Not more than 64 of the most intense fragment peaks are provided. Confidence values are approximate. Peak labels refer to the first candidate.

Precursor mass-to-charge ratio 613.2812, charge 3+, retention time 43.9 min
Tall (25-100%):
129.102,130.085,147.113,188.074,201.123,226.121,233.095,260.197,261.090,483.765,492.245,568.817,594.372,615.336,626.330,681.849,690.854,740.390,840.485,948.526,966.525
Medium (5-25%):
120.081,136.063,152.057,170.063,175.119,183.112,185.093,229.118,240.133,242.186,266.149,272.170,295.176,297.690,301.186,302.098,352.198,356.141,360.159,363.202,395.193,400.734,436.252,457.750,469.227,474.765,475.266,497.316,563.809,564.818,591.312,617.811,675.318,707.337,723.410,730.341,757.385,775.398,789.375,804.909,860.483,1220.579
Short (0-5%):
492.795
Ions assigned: 129.102 = y1-18 | 130.085 = y1-17 | 147.113 = y1 | 201.123 = int. EV-28 | 229.118 = int. EV | 233.095 = a2 | 242.186 = y2-18 | 260.197 = y2 | 261.090 = b2 | 302.098 = int. EDG | 360.159 = b3 | 469.227 = int. PEEI | 483.765 = y9-98^2+ | 568.817 = y11-98^2+ | 615.336 = y5 | 617.811 = y11^2+ | 626.330 = y12-98^2+ | 675.318 = y12^2+ | 690.854 = y13-98^2+ | 740.390 = y14-98^2+ | 789.375 = y14^2+ | 804.909 = y15-98^2+ | 840.485 = y7 | 966.525 = y9-98
Best match: MEVEDGLGS[Phospho]PKPEEIK (confidence 99%)
Mods: phosphorylation on S9 | Monoisotopic mass: 1836.8216 Da | Bonds covered: 8 of 15 | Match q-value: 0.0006 | Source protein: Mediator of RNA polymerase II transcription subunit 13-like (MED13L, Q71F56) | Residues: 915-930 | Protein's organism: Homo sapiens | Neutral mass: 1836.822 Da | Stretches of unproven order: M1-E2, G6-S9, P10-K11, P12-E14

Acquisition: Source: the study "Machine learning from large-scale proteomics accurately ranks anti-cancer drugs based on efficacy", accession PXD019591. Species sampled: Homo sapiens. Sample conditions: material: cancer cell line. Digestion of the proteins employed trypsin. Tandem mass spectra were obtained on Q Exactive Plus.